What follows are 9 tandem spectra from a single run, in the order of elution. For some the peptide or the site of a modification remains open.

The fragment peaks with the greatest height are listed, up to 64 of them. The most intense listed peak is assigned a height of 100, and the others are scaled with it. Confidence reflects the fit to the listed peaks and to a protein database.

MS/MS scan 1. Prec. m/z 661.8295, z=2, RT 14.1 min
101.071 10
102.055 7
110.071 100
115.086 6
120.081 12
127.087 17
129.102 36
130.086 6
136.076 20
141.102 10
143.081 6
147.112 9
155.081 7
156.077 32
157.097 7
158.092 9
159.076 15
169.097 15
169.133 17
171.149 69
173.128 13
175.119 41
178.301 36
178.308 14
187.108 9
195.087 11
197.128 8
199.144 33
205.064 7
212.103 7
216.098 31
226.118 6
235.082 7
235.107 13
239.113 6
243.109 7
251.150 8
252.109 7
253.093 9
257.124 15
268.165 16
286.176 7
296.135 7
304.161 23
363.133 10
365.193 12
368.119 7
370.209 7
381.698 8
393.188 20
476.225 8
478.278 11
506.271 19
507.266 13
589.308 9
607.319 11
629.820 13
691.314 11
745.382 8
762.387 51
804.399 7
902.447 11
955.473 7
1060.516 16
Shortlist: {"VVSAGM[Oxidation]PTGHITH": "99%"}
Calculated monoisotopic mass: 1321.6449 Da
Intensity explained: 48%
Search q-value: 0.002
Taxon: Scylla paramamosain
Fragment assignments: 110.071 imm(H), 156.077 y1, 171.149 a2, 199.144 b2, 216.098 int SAG, 239.113 y2-H2O, 257.124 y2, 268.165 b3-H2O, 286.176 b3, 296.135 int TGH, 363.133 int SAGM[Oxidation], 370.209 y3, 381.698 y7++, 393.188 int PTGH, 506.271 int PTGHI, 507.266 y4, 607.319 int PTGHIT, 762.387 y7, 902.447 y9-CH4SO, 1060.516 y11-CH4SO

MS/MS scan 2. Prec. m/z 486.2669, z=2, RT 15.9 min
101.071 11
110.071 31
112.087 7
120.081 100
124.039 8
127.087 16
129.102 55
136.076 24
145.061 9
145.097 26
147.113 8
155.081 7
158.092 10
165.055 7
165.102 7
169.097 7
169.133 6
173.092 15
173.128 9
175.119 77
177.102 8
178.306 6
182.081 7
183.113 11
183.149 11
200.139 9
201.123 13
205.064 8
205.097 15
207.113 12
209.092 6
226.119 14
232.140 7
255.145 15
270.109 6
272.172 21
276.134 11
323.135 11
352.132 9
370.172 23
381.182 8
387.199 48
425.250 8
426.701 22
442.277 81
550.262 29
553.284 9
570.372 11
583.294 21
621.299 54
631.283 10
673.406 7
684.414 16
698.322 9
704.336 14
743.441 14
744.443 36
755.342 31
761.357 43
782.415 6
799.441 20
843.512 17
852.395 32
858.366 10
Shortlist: {"TADNKPLGR": "99%"}
Calculated monoisotopic mass: 970.5196 Da
Intensity explained: 24%
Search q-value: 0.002
Taxon: Scylla paramamosain
Fragment assignments: 112.087 imm(R-NH3), 145.097 a2, 155.081 b2-H2O, 158.092 y1-NH3, 173.092 b2, 175.119 y1, 232.140 y2, 270.109 b3-H2O, 425.250 y4-NH3, 442.277 y4, 570.372 y5, 684.414 y6, 782.415 y7-NH3, 799.441 y7

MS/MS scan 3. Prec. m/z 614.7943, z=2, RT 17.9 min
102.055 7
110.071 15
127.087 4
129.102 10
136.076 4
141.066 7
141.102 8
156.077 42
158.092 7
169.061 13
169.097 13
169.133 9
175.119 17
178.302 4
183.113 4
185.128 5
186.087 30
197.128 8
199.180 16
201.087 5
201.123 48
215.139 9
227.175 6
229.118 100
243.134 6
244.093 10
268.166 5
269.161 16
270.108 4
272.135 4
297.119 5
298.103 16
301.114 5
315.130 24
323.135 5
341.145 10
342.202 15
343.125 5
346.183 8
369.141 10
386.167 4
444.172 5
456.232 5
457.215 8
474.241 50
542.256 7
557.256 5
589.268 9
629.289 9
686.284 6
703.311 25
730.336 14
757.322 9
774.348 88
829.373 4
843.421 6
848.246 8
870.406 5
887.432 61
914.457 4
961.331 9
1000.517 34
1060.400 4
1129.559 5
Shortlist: {"ANEALTSGSELH": "99%"}
Calculated monoisotopic mass: 1227.5731 Da
Intensity explained: 25%
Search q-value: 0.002
Taxon: Scylla paramamosain
Fragment assignments: 102.055 imm(E), 110.071 imm(H), 156.077 y1, 158.092 a2, 169.061 b2-NH3, 186.087 b2, 269.161 y2, 297.119 b3-H2O, 298.103 b3-NH3, 315.130 b3, 369.141 b4-NH3, 386.167 b4, 542.256 y5, 629.289 y6, 730.336 y7, 843.421 y8, 914.457 y9

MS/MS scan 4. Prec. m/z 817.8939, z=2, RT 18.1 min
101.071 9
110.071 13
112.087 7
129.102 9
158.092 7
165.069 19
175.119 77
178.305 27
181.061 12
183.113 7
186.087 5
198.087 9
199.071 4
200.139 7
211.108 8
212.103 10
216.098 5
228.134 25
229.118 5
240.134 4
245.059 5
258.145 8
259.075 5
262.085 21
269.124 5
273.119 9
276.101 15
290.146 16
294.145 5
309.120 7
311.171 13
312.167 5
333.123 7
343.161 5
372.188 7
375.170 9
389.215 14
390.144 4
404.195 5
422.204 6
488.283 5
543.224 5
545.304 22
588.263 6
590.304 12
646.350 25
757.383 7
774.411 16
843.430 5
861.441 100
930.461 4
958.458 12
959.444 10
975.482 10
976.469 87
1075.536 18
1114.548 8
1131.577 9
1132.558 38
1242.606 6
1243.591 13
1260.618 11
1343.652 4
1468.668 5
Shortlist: {"INM[Oxidation]QGVN[Deamidated]SQTGVVDR": "99%"}
Calculated monoisotopic mass: 1633.7730 Da
Intensity explained: 77%
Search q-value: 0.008
Taxon: Scylla paramamosain
Fragment assignments: 101.071 imm(Q), 112.087 imm(R-NH3), 158.092 y1-NH3, 175.119 y1, 186.087 int QG, 198.087 int SQ-H2O, 200.139 a2, 211.108 b2-NH3, 216.098 int SQ, 228.134 b2, 240.134 int TGV-H2O, 258.145 int TGV, 262.085 int NM[Oxidation], 273.119 y2-NH3, 276.101 int M[Oxidation]Q, 290.146 y2, 311.171 b3-CH4SO, 333.123 int M[Oxidation]QG, 372.188 y3-NH3, 375.170 b3, 389.215 y3, 390.144 int NM[Oxidation]Q, 488.283 y4, 543.224 b5-NH3, 545.304 y5, 646.350 y6, 757.383 y7-NH3, 774.411 y7, 843.430 y8-H2O, 861.441 y8, 958.458 y9-H2O, 959.444 y9-NH3, 976.469 y9, 1075.536 y10, 1114.548 y11-H2O, 1132.558 y11, 1242.606 y12-H2O, 1243.591 y12-NH3, 1260.618 y12, 1343.652 y13-CH4SO

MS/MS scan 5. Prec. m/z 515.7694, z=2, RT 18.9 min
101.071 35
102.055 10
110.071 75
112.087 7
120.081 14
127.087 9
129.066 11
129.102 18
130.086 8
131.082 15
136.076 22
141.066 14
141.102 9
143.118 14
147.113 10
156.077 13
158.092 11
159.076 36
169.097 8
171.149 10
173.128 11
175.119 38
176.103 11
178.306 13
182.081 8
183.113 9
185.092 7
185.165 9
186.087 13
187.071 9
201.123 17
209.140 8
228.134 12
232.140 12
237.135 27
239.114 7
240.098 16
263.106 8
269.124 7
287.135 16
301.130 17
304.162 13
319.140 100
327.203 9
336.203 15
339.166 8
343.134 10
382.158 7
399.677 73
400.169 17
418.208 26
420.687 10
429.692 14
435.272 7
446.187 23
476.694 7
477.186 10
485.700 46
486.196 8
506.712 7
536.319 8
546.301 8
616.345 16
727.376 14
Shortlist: {"TGQQVVVHY": "99%"}
Calculated monoisotopic mass: 1029.5243 Da
Intensity explained: 40%
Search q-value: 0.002
Fragment assignments: 101.071 imm(Q), 110.071 imm(H), 131.082 a2, 136.076 imm(Y), 141.066 b2-H2O, 159.076 b2, 182.081 y1, 269.124 b3-H2O, 287.135 b3, 301.130 y2-H2O, 319.140 y2, 327.203 int QVV, 336.203 int VVH, 418.208 y3, 435.272 int VVVH, 616.345 y5, 727.376 y6-NH3

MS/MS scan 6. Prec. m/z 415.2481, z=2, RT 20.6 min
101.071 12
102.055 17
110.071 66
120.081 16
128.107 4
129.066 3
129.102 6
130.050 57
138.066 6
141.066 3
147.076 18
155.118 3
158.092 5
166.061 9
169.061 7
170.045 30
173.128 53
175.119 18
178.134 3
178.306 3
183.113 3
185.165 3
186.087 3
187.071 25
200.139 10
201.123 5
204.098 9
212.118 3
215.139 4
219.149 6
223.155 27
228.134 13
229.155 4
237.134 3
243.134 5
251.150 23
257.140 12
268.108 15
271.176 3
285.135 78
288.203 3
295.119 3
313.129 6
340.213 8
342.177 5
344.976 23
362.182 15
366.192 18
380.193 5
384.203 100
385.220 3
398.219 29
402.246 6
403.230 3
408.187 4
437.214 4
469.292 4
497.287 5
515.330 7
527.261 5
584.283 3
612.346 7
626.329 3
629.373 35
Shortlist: {"TVNLNIR": "90%"}
Calculated monoisotopic mass: 828.4818 Da
Intensity explained: 16%
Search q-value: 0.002
Fragment assignments: 158.092 y1-NH3, 173.128 a2, 175.119 y1, 183.113 b2-H2O, 201.123 b2, 271.176 y2-NH3, 288.203 y2, 385.220 y3-NH3, 402.246 y3, 515.330 y4, 612.346 y5-NH3, 629.373 y5

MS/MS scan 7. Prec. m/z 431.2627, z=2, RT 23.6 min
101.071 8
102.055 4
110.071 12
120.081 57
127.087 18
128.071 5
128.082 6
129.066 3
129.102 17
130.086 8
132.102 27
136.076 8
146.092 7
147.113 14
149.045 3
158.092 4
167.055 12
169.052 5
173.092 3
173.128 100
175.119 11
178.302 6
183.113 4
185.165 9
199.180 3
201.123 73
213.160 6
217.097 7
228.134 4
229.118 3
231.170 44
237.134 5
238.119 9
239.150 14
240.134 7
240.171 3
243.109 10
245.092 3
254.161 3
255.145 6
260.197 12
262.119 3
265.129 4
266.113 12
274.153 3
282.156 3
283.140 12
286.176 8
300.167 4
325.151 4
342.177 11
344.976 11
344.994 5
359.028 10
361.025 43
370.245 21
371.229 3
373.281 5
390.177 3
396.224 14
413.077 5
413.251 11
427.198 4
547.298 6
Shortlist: {"FNQVILK": "45%"}
Fragment assignments: 101.071 imm(Q), 120.081 imm(F), 129.102 y1-H2O, 130.086 y1-NH3, 147.113 y1, 245.092 b2-NH3, 260.197 y2, 262.119 b2, 373.281 y3, 390.177 b3

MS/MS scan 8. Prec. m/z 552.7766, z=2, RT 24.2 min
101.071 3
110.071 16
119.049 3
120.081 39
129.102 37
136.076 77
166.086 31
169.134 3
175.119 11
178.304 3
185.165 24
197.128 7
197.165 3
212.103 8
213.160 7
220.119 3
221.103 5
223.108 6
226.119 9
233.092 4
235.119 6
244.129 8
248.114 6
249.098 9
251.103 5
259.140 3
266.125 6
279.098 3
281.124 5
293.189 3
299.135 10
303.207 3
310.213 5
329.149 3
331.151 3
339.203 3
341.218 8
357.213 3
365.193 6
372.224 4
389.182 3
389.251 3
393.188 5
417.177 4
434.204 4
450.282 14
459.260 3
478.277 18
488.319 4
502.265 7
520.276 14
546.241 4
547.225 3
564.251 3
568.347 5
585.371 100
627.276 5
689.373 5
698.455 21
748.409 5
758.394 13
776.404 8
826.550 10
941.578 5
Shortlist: {"LVQHPNSYF": "99%"}
Calculated monoisotopic mass: 1103.5400 Da
Intensity explained: 45%
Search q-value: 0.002
Taxon: Scylla paramamosain
Fragment assignments: 101.071 imm(Q), 110.071 imm(H), 120.081 imm(F), 136.076 imm(Y), 166.086 y1, 185.165 a2, 213.160 b2, 281.124 int PNS-H2O, 299.135 int PNS, 329.149 y2, 341.218 b3, 365.193 int VQH, 450.282 a4, 478.277 b4, 627.276 y5, 689.373 b6, 748.409 a7, 758.394 b7-H2O, 776.404 b7

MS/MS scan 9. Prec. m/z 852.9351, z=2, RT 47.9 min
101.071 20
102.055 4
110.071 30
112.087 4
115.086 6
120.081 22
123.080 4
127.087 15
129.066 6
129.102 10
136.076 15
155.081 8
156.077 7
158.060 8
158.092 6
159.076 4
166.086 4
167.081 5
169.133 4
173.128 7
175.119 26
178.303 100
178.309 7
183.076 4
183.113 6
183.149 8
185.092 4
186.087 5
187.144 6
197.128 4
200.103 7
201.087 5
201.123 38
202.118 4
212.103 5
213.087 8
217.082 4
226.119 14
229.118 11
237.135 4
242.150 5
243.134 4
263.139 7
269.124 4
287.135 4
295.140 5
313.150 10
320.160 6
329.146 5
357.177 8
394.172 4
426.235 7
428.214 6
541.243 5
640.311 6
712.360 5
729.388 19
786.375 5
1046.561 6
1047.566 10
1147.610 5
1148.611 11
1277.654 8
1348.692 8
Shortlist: {"DIQAETGFLPSQIER picked at isotope +1": "99%"}
Calculated monoisotopic mass: 1702.8526 Da
Intensity explained: 37%
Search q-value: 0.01
Taxon: Scylla paramamosain
Fragment assignments: 101.071 imm(Q), 102.055 imm(E), 112.087 imm(R-NH3), 120.081 imm(F), 158.092 y1-NH3, 175.119 y1, 201.123 a2, 229.118 b2, 287.135 y2-NH3, 295.140 int PSQ-H2O, 313.150 int PSQ, 329.146 int QAE, 357.177 b3, 426.235 int LPSQ, 428.214 b4, 712.360 y6-NH3, 729.388 y6, 1046.561 y9, 1047.566 y9 isotope, 1147.610 y10, 1148.611 y10 isotope

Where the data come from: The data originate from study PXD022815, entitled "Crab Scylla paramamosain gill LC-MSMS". This sample is of Scylla paramamosain origin. Protease: trypsin. Instrument: Orbitrap Fusion Lumos (fragmentation by HCD).